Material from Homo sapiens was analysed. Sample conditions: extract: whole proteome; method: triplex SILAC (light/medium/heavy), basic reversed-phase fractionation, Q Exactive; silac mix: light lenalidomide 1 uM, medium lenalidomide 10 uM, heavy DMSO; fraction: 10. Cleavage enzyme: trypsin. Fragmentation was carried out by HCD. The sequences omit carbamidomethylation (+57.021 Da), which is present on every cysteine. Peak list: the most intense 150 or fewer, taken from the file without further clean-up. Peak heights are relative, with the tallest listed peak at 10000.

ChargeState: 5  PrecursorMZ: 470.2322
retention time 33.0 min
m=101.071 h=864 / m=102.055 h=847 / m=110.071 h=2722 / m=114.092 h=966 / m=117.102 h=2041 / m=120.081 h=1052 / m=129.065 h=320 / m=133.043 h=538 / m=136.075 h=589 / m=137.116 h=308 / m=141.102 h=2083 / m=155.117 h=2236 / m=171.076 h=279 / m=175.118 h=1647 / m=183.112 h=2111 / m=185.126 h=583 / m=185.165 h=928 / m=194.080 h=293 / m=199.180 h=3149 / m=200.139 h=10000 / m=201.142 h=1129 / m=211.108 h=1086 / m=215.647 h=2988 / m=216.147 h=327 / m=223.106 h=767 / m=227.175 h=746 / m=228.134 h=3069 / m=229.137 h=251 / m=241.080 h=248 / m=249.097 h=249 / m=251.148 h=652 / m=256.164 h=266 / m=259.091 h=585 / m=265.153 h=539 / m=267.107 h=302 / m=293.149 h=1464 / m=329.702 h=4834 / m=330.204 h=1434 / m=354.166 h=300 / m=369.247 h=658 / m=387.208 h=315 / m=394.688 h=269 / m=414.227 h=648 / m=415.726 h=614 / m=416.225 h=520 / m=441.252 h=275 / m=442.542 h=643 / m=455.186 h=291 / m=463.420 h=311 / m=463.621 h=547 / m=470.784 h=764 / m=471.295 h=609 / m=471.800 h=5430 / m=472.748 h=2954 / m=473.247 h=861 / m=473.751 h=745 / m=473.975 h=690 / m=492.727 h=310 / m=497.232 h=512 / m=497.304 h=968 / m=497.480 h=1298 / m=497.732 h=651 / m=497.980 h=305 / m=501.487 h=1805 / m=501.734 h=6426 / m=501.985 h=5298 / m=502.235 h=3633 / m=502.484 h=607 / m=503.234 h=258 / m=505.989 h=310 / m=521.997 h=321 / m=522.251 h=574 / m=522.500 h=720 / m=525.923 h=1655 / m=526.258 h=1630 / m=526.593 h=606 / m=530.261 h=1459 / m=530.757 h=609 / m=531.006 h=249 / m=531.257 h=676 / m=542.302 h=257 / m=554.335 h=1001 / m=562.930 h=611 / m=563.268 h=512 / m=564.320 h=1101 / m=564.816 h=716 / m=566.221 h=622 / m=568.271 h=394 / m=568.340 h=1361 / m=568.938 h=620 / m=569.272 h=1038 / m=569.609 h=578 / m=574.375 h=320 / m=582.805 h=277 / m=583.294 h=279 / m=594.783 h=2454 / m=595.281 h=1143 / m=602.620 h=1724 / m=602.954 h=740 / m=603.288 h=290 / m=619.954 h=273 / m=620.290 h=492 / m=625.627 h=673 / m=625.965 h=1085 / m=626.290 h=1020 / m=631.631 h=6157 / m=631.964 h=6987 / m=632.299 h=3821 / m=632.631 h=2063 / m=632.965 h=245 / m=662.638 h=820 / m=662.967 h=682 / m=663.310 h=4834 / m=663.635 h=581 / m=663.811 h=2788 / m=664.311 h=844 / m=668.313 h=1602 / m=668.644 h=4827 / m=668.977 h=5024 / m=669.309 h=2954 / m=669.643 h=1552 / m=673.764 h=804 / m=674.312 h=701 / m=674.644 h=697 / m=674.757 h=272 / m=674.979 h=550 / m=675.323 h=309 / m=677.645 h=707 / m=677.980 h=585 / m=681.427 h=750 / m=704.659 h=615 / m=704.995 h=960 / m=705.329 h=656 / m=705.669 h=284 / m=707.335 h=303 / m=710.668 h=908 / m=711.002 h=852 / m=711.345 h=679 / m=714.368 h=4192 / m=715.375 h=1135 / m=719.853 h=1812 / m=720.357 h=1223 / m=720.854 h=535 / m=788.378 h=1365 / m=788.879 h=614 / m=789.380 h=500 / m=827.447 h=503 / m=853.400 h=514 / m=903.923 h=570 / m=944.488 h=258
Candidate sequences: {"NIVQSTEHLHEDNGDVEVRR": "confident, 99%"}
Elemental formula: C96H155N33O36 | Calculated mass: 2346.1312 Da | Error: -2.8 ppm | Intensity explained: 46% | Protein match: ATPase family AAA domain-containing protein 2 (ATAD2, Q6PL18) | Taxon: Homo sapiens | Neutral mass: 2346.125 Da | Order not fixed by the main ion series: N1-I2, G14-D15, V16-E17, V18-R19
Fragment matches: 101.071 -> immonium Q, 102.055 -> immonium E, 110.071 -> immonium H, 175.118 -> y1, 200.139 -> a2, 201.142 -> a2 M+1, 211.108 -> b2-17, 215.647 -> y3^2, 216.147 -> y3^2 M+1, 228.134 -> b2, 229.137 -> b2 M+1, 249.097 -> EH-18 internal, 251.148 -> HL internal, 267.107 -> EH internal, 329.702 -> y5^2, 330.204 -> y5^2 M+1, 415.726 -> y7^2, 416.225 -> y7^2 M+1, 442.542 -> y11^3, 455.186 -> STEH internal, 472.748 -> y8^2, 473.247 -> y8^2 M+1, 473.751 -> y8^2 M+2, 525.923 -> y13^3, 526.258 -> y13^3 M+1, 526.593 -> y13^3 M+2, 530.261 -> y9^2, 568.938 -> y14^3, 569.272 -> y14^3 M+1, 569.609 -> y14^3 M+2, 594.783 -> y10^2, 595.281 -> y10^2 M+1, 602.620 -> y15^3, 602.954 -> y15^3 M+1, 603.288 -> y15^3 M+2, 631.631 -> y16^3, 631.964 -> y16^3 M+1, 632.299 -> y16^3 M+2, 632.631 -> y16^3 M+3, 663.310 -> y11^2, 663.811 -> y11^2 M+1, 664.311 -> y11^2 M+2, 674.312 -> y17^3, 674.644 -> y17^3 M+1, 674.979 -> y17^3 M+2, 707.335 -> y18^3, 719.853 -> y12^2, 720.357 -> y12^2 M+1, 720.854 -> y12^2 M+2, 788.378 -> y13^2, 788.879 -> y13^2 M+1, 789.380 -> y13^2 M+2, 944.488 -> y8